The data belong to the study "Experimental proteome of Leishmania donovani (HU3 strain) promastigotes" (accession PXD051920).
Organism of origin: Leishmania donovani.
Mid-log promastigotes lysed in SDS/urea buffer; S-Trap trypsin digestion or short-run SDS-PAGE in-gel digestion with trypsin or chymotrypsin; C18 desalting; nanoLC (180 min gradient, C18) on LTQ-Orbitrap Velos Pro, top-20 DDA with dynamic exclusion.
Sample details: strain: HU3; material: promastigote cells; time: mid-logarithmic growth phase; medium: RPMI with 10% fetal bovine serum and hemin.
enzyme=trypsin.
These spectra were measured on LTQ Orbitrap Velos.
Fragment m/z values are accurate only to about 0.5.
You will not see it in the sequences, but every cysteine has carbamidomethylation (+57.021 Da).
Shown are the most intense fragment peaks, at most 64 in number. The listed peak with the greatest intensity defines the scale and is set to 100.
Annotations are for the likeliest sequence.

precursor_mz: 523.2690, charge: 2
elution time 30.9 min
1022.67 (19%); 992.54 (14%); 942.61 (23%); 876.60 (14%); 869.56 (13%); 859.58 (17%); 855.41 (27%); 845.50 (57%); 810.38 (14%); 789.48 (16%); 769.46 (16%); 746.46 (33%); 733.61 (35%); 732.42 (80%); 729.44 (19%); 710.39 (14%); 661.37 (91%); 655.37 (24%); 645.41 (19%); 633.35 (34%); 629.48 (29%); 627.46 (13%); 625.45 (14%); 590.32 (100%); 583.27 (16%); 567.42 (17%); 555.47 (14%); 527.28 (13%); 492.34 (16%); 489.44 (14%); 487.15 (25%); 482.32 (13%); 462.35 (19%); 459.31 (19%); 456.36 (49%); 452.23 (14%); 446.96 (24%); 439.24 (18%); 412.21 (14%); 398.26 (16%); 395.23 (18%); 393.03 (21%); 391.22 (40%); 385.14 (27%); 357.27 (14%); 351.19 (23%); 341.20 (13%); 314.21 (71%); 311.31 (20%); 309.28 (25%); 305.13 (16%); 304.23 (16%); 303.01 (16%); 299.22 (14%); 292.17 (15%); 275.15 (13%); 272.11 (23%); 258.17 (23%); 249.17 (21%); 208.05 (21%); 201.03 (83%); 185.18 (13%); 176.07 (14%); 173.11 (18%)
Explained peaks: 304.23 (y2 +ER) | 391.22 (y3 +S) | 590.32 (y5 +AQ) | 661.37 (y6 +A) | 732.42 (y7 +A) | 845.50 (y8 +L) | 201.03 (b2 +AE) | 314.21 (b3 +L) | 385.14 (b4 +A) | 456.36 (b5 +A) | 527.28 (b6 +A) | 655.37 (b7 +Q) | 173.11 (a2) | 357.27 (a4) | 733.61 (y7 13C)
Putative IDs:
- AELAAAQSER 99%
Elemental formula: C42H72N14O17
Calculated monoisotopic mass: 1044.5200 Da
Precursor mass error: +3.3 ppm
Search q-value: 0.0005
Neutral mass: 1044.523 Da
Order not shown by the fragments: A1-E2, E9-R10